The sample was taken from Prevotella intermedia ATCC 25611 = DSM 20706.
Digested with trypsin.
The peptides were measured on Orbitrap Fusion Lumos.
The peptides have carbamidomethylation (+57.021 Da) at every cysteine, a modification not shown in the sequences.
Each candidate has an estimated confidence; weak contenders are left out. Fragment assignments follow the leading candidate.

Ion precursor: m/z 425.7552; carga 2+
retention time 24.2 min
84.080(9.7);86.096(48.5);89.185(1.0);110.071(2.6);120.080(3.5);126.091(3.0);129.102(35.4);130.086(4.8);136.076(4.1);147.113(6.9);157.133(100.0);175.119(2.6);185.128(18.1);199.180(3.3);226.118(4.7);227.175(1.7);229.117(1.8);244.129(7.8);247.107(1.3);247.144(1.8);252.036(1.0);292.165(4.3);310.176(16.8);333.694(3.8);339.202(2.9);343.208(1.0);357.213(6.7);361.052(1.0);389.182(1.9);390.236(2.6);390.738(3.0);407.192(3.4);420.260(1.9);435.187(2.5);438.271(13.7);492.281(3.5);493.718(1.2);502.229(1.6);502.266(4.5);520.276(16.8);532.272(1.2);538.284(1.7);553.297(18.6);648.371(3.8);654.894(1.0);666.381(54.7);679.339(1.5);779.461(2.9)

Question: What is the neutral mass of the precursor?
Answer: A neutral mass of 849.496 Da follows from (m/z − 1.00728) × 2.

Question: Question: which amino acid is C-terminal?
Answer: Lysine, symbol K.

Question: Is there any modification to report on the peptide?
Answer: Negative.

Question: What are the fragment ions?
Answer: 147.113 y1 +K | 310.176 y2 +Y | 438.271 y3 +K | 553.297 y4 +D | 666.381 y5 +L | 333.694 y5(2+) | 779.461 y6 +I | 390.236 y6(2+) | 185.128 b2 +AI | 129.102 y1-H2O | 130.086 y1-NH3 | 292.165 y2-H2O | 420.260 y3-H2O | 648.371 y5-H2O | 157.133 a2 | 199.180 internal-IL-CO | 227.175 internal-IL | 229.117 internal-LD | 244.129 internal-DK | 357.213 internal-LDK | 407.192 internal-DKY | 520.276 internal-LDKY | 84.080 immonium K-NH3 | 86.096 immonium L/I | 136.076 immonium Y

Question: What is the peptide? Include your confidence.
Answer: AILDKYK (prob. 90%) / ALLDKYK (prob. 5%)

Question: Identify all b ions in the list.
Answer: b2.